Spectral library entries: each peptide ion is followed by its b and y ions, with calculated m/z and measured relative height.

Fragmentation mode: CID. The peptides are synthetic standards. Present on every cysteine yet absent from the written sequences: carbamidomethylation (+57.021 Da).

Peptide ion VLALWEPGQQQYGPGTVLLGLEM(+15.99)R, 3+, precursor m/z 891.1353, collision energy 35
284.20,23 b3
311.15,5 y5²⁺
322.15,44 y2
397.28,46 b4
424.24,26 y7²⁺
451.20,67 y3
524.30,37 y9²⁺
564.28,152 y4
583.36,146 b5
601.33,101 y11²⁺
621.30,596 y5
629.84,73 y12²⁺
711.38,100 y13²⁺
712.40,455 b6
734.39,291 y6
775.41,38 y14²⁺
809.46,90 b7
839.44,156 y15²⁺
847.47,450 y7
866.48,130 b8
903.46,41 y16²⁺
946.54,93 y8
980.50,999 y18²⁺
994.54,98 b9
1045.02,284 y19²⁺
1047.59,15 y9
1104.61,28 y10
1122.59,59 b10
1138.06,120 y20²⁺
1194.60,86 y21²⁺
1201.66,59 y11
1230.12,43 y22²⁺
1250.65,100 b11
1258.68,77 y12
1286.67,8 y23²⁺
1413.72,106 b12
1421.75,25 y13
1470.74,63 b13
1549.80,8 y14
1824.93,8 b17

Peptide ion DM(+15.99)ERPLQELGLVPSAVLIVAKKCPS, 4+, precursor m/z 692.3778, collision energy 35
203.10,6 y2
207.11,1 y5³⁺
246.12,2 y4²⁺
263.07,4 b2
263.81,1 y7³⁺
274.61,1 b4²⁺
301.51,1 y8³⁺
310.17,3 y5²⁺
323.14,1 b5²⁺
339.20,10 y9³⁺
363.13,18 y3
372.23,2 y10³⁺
379.68,6 b6²⁺
392.11,5 b3
395.22,6 y7²⁺
424.92,2 y12³⁺
451.76,7 y8²⁺
457.27,35 y13³⁺
490.29,14 y14³⁺
491.23,21 y4
548.21,26 b4
557.84,15 y10²⁺
564.77,224 b9²⁺
584.69,71 y17³⁺
593.28,129 b10²⁺
593.35,129 y11²⁺
619.32,29 y5
627.70,23 y18³⁺
636.87,28 y12²⁺
645.27,9 b5
649.82,150 b11²⁺
670.39,75 y19³⁺
685.40,14 y13²⁺
690.36,2 y6
699.36,116 b12²⁺
708.08,3 y20³⁺
734.93,241 y14²⁺
740.43,23 y21³⁺
747.88,4 b13²⁺
758.35,35 b6
759.43,13 b21³⁺
789.43,34 y7
791.47,212 y15²⁺
792.47,78 y22³⁺
819.98,999 y16²⁺
826.92,7 b15²⁺
835.48,58 y23³⁺
855.47,6 b23³⁺
876.45,120 b16²⁺
876.53,120 y17²⁺
884.49,11 y24³⁺
886.41,28 b7
887.82,17 b24³⁺
902.51,31 y8
933.00,35 b17²⁺
941.05,86 y18²⁺
989.54,5 b18²⁺
1005.08,4 y19²⁺
1015.45,68 b8
1015.60,68 y9
1061.62,2 y20²⁺
1074.59,2 b20²⁺
1110.15,3 y21²⁺
1114.67,2 y10
1128.54,6 b9
1138.64,1 b21²⁺
1185.56,13 b10
1185.70,13 y11
1188.20,2 y22²⁺
1202.69,1 b22²⁺
1252.72,1 y23²⁺
1272.73,1 y12
1282.70,1 b23²⁺
1298.64,7 b11
1326.23,1 y24²⁺
1369.79,1 y13
1397.71,2 b12
1581.79,1 b14
1581.94,1 y15

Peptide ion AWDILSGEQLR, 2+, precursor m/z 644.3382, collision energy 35
258.12,140 b2
288.20,125 y2
345.18,143 y6²⁺
373.15,459 b3
416.26,135 y3
458.27,217 y8²⁺
486.23,349 b4
515.78,130 y9²⁺
545.30,714 y4
599.32,813 b5
602.33,925 y5
608.82,798 y10²⁺
686.35,470 b6
689.36,978 y6
743.37,277 b7
802.44,999 y7
872.41,434 b8
915.53,369 y8
1000.47,147 b9
1030.55,346 y9
1113.56,185 b10

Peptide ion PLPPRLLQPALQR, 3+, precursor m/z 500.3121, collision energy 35
152.09,1 y2²⁺
175.12,165 y1
208.63,40 y3²⁺
211.14,200 b2
244.15,31 y4²⁺
281.18,22 b5²⁺
292.68,51 y5²⁺
303.18,400 y2
308.20,16 b3
394.26,30 b7²⁺
405.25,53 b4
413.25,112 y7²⁺
416.26,999 y3
458.29,142 b8²⁺
506.82,25 b9²⁺
561.35,45 b5
584.35,161 y5
596.37,73 y10²⁺
662.91,178 b12²⁺
701.44,71 y12²⁺
712.41,35 y6
787.52,14 b7
825.49,33 y7
915.58,9 b8
938.58,1 y8
1012.63,4 b9
1083.67,12 b10
1191.73,1 y10
1196.75,1 b11

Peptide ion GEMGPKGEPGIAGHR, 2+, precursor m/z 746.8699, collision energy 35
312.18,16 y2
318.11,4 b3
329.15,7 b7²⁺
354.20,6 y7²⁺
369.20,39 y3
375.13,12 b4
440.24,74 y4
442.20,4 b9²⁺
447.23,2 y9²⁺
472.19,11 b5
511.28,27 y10²⁺
527.26,4 b11²⁺
553.32,23 y5
559.81,200 y11²⁺
588.32,146 y12²⁺
591.28,7 b13²⁺
600.28,130 b6
610.34,24 y6
653.84,967 y13²⁺
657.30,62 b7
659.81,23 b14²⁺
707.39,999 y7
718.36,62 y14²⁺
786.35,314 b8
836.44,113 y8
883.40,6 b9
893.46,644 y9
940.42,12 b10
1021.55,47 y10
1053.50,43 b11
1118.61,100 y11
1124.54,37 b12
1175.63,45 y12
1181.56,21 b13
1306.67,5 y13
1318.62,94 b14

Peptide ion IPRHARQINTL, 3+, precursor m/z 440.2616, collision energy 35
132.10,35 y1
184.13,1 b3²⁺
211.14,2 b2
233.15,94 y2
252.66,13 b4²⁺
288.17,8 b5²⁺
347.19,15 y3
366.22,24 b6²⁺
367.25,5 b3
408.24,6 y7²⁺
430.25,35 b7²⁺
460.28,1 y4
476.77,4 y8²⁺
486.80,305 b8²⁺
504.30,17 b4
543.82,999 b9²⁺
554.82,11 y9²⁺
575.34,1 b5
588.34,4 y5
603.35,270 y10²⁺
731.44,1 b6
744.44,1 y6
815.47,3 y7
952.53,1 y8

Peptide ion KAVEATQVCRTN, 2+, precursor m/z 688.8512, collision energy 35
200.14,19 b2
234.11,10 y2
299.21,63 b3
389.19,24 y6²⁺
390.21,131 y3
414.23,21 b8²⁺
428.25,108 b4
439.71,22 y7²⁺
475.23,77 y8²⁺
494.25,29 b9²⁺
499.29,237 b5
539.75,67 y9²⁺
550.24,438 y4
572.30,380 b10²⁺
589.29,64 y10²⁺
600.34,270 b6
622.82,999 b11²⁺
624.80,886 y11²⁺
649.31,373 y5
728.39,132 b7
777.37,237 y6
827.46,224 b8
878.41,420 y7
949.45,520 y8
987.49,155 b9
1078.49,309 y9
1143.59,30 b10
1177.56,230 y10
1244.64,85 b11
1248.60,248 y11

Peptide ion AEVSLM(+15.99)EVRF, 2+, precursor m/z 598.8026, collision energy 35
166.09,1 y1
201.09,155 b2
300.16,113 b3
322.19,486 y2
349.17,1 y5²⁺
387.19,41 b4
405.71,33 y6²⁺
421.26,97 y3
449.23,14 y7²⁺
498.76,594 y8²⁺
500.27,75 b5
516.26,999 b9²⁺
550.30,154 y4
563.28,26 y9²⁺
647.31,62 b6
697.33,317 y5
776.35,80 b7
810.42,124 y6
875.42,280 b8
897.45,450 y7
996.52,173 y8
1031.52,71 b9
1125.56,1 y9

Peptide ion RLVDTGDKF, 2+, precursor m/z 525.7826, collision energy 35
166.09,68 y1
270.19,24 b2
284.14,2 y5²⁺
294.18,149 y2
369.26,128 b3
391.19,5 y7²⁺
409.21,29 y3
443.24,53 b8²⁺
447.73,2 y8²⁺
466.23,15 y4
484.29,999 b4
567.28,639 y5
585.34,150 b5
642.36,173 b6
682.30,40 y6
757.38,959 b7
781.37,8 y7
885.48,255 b8
894.46,10 y8

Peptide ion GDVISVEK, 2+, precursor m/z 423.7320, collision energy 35
147.11,30 y1
173.06,132 b2
272.12,389 b3
276.16,32 y2
337.71,334 y6²⁺
375.22,56 y3
385.21,277 b4
395.22,15 y7²⁺
462.26,791 y4
472.24,41 b5
571.31,16 b6
575.34,999 y5
674.41,412 y6
700.35,52 b7

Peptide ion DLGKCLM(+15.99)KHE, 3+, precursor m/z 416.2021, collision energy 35
143.06,1 y2²⁺
148.06,13 y1
207.11,1 y3²⁺
229.12,43 b2
280.63,1 y4²⁺
285.12,20 y2
286.14,3 b3
337.17,2 y5²⁺
344.18,2 b6²⁺
413.21,1 y3
417.19,1 y6²⁺
417.70,1 b7²⁺
481.23,10 y7²⁺
481.74,8 b8²⁺
509.74,999 y8²⁺
550.27,24 b9²⁺
560.25,10 y4
566.29,16 y9²⁺
574.27,2 b5
673.33,2 y5
687.35,1 b6
833.36,6 y6
834.38,2 b7
962.48,1 b8

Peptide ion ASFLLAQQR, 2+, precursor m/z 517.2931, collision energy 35
159.08,6 b2
175.12,57 y1
251.64,1 y4²⁺
303.18,251 y2
306.14,119 b3
308.18,3 y5²⁺
364.72,18 y6²⁺
419.23,366 b4
431.24,408 y3
438.26,412 y7²⁺
481.77,19 y8²⁺
502.27,999 y4
532.31,412 b5
603.35,296 b6
615.36,631 y5
728.44,192 y6
731.41,168 b7
859.47,105 b8
875.51,40 y7
962.54,1 y8

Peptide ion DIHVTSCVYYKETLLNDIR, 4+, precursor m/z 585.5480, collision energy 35
175.12,22 y1
183.59,20 b3²⁺
202.12,12 y3²⁺
229.12,33 b2
233.13,18 b4²⁺
259.14,70 y4²⁺
288.20,199 y2
315.68,292 y5²⁺
327.17,31 b6²⁺
366.18,15 b3
372.22,41 y6²⁺
403.23,175 y3
407.18,106 b7²⁺
422.23,44 y10³⁺
422.75,44 y7²⁺
456.72,233 b8²⁺
465.25,51 b4
476.59,142 y11³⁺
487.27,44 y8²⁺
499.23,44 b12³⁺
509.61,347 y12³⁺
517.27,999 y4
532.92,103 b13³⁺
538.25,112 b9²⁺
551.32,98 y9²⁺
562.96,73 y13³⁺
566.29,113 b5
570.61,194 b14³⁺
591.97,8 y14³⁺
619.78,26 b10²⁺
630.36,349 y5
632.85,311 y10²⁺
646.32,75 b16³⁺
653.33,30 b6
658.67,43 y16³⁺
683.83,40 b11²⁺
684.66,63 b17³⁺
704.36,61 y17³⁺
714.38,847 y11²⁺
722.36,69 b18³⁺
743.44,46 y6
748.35,151 b12²⁺
763.91,123 y12²⁺
798.87,375 b13²⁺
813.36,152 b7
844.49,15 y7
855.41,981 b14²⁺
887.45,50 y14²⁺
911.96,292 b15²⁺
912.42,292 b8
937.97,12 y15²⁺
973.53,8 y8
987.50,3 y16²⁺
1026.49,15 b17²⁺
1075.49,24 b9
1083.03,2 b18²⁺
1101.63,1 y9
1238.55,27 b10
1264.69,1 y10
1596.74,2 b13